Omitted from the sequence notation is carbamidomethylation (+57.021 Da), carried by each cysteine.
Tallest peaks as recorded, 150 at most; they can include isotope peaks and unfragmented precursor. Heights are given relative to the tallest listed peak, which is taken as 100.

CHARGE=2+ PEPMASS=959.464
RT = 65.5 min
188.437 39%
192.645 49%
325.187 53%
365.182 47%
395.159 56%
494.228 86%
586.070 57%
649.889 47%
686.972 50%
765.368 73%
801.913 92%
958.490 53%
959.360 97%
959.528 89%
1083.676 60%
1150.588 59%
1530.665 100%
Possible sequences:
1) EGEPVQQGQTVATVEAM(+15.99)K: 90%
Intensity explained: 42%; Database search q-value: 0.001; Protein match: Pyruvate carboxylase c-terminal domain (pycA, O67484); Position in protein: 595-612
Peak assignments: internal PVQ = 325.19; y3 = 365.18; b4-H2O = 395.16; y4 = 494.23; y7 = 765.37; y15^2 = 801.91; y11 = 1150.59

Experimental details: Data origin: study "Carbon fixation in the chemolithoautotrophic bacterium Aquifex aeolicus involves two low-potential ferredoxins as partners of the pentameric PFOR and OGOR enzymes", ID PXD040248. The analysed material came from Aquifex aeolicus. Experimental condition: strain: VF5; material: cells; medium: SME mineral medium with thiosulfate under H2/CO2; time: late exponential phase; extract: total protein extract (5% SDS), S-Trap digestion. Digestion of the proteins employed trypsin. Instrument: Q Exactive; fragmentation: HCD.